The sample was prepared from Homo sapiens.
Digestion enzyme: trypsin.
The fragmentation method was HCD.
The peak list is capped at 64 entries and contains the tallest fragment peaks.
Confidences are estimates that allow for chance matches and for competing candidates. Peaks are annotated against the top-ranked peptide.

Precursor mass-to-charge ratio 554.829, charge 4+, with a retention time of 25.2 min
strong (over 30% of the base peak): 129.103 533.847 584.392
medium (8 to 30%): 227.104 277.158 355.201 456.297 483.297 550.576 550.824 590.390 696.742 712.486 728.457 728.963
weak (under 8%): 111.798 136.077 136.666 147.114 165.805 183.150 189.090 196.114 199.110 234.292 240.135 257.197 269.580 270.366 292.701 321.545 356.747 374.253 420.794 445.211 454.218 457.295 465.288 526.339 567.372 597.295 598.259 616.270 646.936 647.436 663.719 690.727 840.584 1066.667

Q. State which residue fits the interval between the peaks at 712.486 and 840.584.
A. The gap comes to 128.098. The residue that fits is lysine (K), residue mass 128.095.

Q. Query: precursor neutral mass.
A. 2215.287 Da, obtained as 4 × (m/z − 1.00728).

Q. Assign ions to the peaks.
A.
147.114 → y1
374.253 → y3
584.392 → y5
292.701 → y5^2+
712.486 → y6
356.747 → y6^2+
840.584 → y7
420.794 → y7^2+
1066.667 → y9
533.847 → y9^2+
590.390 → y10^2+
646.936 → y11^2+
728.457 → y12^2+
696.742 → y18^3+
690.727 → b18^3+
129.103 → y1-18
567.372 → y5-17
616.270 → b6-17
454.218 → b8-17^2+
550.576 → precursor-17^4+
189.090 → TS internal
199.110 → PE-28 internal
227.104 → PE internal
257.197 → KK internal
277.158 → YL internal
355.201 → PEK internal
445.211 → DNSK internal
483.297 → PEKK internal
136.077 → imm(Y)
550.824 → precursor-17^4+ iso1
647.436 → y11^2+ iso1
728.963 → y12^2+ iso1

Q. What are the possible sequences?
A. KTSDNSKYLLPEKKPLARK
Est. probability: 99%
Other candidates: none close